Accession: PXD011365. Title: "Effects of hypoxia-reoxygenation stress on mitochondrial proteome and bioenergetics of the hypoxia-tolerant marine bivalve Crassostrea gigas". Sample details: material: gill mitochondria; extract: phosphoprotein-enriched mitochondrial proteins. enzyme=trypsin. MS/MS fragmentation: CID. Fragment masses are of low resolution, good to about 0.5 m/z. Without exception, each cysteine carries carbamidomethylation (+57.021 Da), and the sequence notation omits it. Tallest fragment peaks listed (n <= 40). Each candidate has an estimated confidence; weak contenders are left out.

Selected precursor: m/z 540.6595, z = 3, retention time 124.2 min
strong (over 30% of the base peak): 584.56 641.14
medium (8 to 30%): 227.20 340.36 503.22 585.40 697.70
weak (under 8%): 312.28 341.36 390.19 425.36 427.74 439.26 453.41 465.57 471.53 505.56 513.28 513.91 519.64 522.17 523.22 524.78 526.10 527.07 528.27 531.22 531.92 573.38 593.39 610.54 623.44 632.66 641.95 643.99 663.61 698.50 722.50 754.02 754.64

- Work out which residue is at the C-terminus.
  Arginine (R)

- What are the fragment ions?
  584.56 = y9²⁺ | 641.14 = y10²⁺ | 697.70 = y11²⁺ | 340.36 = b3 or b6²⁺ | 503.22 = y12³⁺ | 227.20 = b2 | 453.41 = b4 | 312.28 = a3 | 471.53 = y7²⁺ | 610.54 = b10²⁺ | 754.02 = y12²⁺

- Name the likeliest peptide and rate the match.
  [Acetyl]-ALILPEKFQHILR (confidence 0.99)

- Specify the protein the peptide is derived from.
  Small ribosomal subunit protein uS13 (A0A8W8KS21), residues 2 to 14 (other genes whose proteins hold it: 1).